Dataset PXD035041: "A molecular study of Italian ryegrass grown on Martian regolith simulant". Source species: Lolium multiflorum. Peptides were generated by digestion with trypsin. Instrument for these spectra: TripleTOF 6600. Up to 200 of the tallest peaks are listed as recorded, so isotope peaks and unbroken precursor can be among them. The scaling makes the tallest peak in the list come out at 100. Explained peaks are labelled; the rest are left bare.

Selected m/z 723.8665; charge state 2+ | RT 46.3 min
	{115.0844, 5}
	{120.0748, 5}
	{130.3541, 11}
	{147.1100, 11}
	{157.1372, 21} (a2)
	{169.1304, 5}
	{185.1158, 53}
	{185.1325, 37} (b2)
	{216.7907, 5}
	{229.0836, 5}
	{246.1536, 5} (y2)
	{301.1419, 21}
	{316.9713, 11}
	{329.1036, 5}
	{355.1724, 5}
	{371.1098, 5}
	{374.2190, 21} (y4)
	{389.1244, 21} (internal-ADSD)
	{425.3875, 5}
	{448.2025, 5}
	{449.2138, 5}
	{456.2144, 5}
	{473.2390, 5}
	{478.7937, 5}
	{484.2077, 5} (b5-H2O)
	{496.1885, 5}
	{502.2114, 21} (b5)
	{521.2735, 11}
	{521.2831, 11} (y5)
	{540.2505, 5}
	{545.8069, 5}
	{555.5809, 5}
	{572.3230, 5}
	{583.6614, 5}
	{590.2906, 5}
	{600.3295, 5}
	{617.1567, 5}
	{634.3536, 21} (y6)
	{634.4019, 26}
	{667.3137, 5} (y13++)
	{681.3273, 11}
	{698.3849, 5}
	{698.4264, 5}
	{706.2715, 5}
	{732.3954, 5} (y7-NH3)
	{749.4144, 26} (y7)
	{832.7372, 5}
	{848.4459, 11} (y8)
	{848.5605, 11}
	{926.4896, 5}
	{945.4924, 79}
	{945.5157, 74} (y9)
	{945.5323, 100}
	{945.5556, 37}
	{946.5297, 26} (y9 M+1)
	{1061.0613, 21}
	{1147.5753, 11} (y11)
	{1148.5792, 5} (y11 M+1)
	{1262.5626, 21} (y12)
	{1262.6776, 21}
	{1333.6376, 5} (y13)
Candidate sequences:
* IADSDPVDLFAGAR [99%]
PTMs: none
Molecular formula: C63H99N17O22
Mass error: +2.3 ppm
Backbone bonds with an ion: 10 of 13
Protein match: Seed maturation protein (QYE76_033642, A0AAD8WZW7)
Location: 38-51
Protein's organism: Lolium multiflorum
Residues whose order the peaks leave open: S4-D5, A11-G12, A13-R14